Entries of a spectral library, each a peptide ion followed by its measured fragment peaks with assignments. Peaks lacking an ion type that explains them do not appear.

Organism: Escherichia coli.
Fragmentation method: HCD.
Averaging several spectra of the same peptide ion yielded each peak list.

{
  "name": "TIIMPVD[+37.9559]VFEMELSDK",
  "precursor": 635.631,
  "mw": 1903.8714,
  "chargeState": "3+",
  "mz_array": [187.144,215.139,217.137,328.223,147.113,723.808,845.874,245.132,197.128,998.457,722.341,1447.616,199.181,462.256,1446.618,789.831,349.171,715.303,227.175,262.140,714.811,789.332,1097.527],
  "intensity_array": [100,36,14,12,7,7,6,5,4,4,4,4,4,3,3,3,3,3,3,3,3,3,1],
  "ann": ["a2","b2","IM-CO internal","b3","y1","y12^2","y14^2","IM internal","b2-H2O","y8","y6","y12+i","II-CO internal","y4","y12","y13^2+i","y3","y12-NH3^2","II internal","y2","y12-H2O^2","y13^2","y9"]
}
Certainty: near certain

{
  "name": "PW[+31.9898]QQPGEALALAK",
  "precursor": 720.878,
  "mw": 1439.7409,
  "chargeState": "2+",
  "mz_array": [129.102,316.129,147.113,130.087,355.161,869.510,444.188,284.124,539.285,218.151,468.244,101.071,572.244,102.055,402.273,201.124,288.138],
  "intensity_array": [100,56,54,34,32,26,26,24,23,22,18,17,17,16,16,15,15],
  "ann": ["y1-H2O","b2","y1","y1-NH3","PGEA internal","y9","b3","PGE internal","PGEALA internal","y2","PGEAL internal","immonium Q","b4","immonium E","y4","y2-NH3","a2"]
}
Certainty: near certain